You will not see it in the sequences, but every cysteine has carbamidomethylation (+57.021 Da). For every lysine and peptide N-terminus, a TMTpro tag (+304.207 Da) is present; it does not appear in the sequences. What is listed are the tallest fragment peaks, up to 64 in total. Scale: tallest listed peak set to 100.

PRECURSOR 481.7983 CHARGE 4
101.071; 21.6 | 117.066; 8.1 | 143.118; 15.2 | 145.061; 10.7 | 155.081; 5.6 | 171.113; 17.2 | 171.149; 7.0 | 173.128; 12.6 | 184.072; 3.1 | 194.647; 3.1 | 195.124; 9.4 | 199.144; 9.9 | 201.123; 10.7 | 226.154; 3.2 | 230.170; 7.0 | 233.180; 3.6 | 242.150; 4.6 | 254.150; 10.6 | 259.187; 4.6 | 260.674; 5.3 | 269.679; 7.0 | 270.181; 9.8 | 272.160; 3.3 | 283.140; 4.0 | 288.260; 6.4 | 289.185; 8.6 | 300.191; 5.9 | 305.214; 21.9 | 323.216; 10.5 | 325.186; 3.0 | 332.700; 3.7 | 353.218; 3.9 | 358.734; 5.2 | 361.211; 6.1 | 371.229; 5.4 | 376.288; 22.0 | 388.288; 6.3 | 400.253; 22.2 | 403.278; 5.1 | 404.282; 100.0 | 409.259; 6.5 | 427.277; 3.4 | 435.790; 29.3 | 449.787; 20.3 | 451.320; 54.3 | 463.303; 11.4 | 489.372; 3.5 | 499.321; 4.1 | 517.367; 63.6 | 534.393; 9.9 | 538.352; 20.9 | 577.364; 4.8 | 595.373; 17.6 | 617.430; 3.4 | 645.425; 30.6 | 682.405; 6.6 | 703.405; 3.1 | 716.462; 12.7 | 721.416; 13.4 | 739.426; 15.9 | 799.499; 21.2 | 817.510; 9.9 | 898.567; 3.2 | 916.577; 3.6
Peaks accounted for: 451.320 = y1 +K, 538.352 = y2 +S, 269.679 = y2 2+, 595.373 = y3 +G, 682.405 = y4 +S, 739.426 = y5 +G, 404.282 = b1 +V, 517.367 = b2 +L, 645.425 = b3 +Q, 716.462 = b4 +A, 817.510 = b5 +T, 916.577 = b6 +V, 260.674 = y2-H2O 2+, 577.364 = y3-H2O, 289.185 = y3-H2O 2+, 332.700 = y4-H2O 2+, 721.416 = y5-H2O, 361.211 = y5-H2O 2+, 799.499 = b5-H2O, 898.567 = b6-H2O, 376.288 = a1, 489.372 = a2, 617.430 = a3, 117.066 = int GS-CO, 143.118 = int VA-CO, 145.061 = int GS, 171.113 = int VA, 171.149 = int VV-CO, 173.128 = int TV-CO, 199.144 = int VV, 201.123 = int TV, 242.150 = int LQ, 254.150 = int ATV-H2O, 270.181 = int VVA, 272.160 = int ATV, 300.191 = int TVV, 371.229 = int ATVV, 101.071 = imm Q, 305.214 = cleaved tag
Leading candidate: VLQATVVAVGSGSK
ID confidence: 99%
Elemental formula: C73[13C]14H152N18[15N]4O25
Explained intensity: 76%
Bond coverage: 11 of 13
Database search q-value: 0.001
Protein match: 10 kDa heat shock protein, mitochondrial (HSPE1, P61604)
Taxon: Homo sapiens
Precursor neutral mass: 1923.164 Da
Stretches of unproven order: V7-V9

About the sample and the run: This sample is of Homo sapiens origin. Sample conditions: strain: HEK293; material: cells; fraction: 2. The digest was prepared with trypsin. MS instrument: Q Exactive | fragmentation: HCD.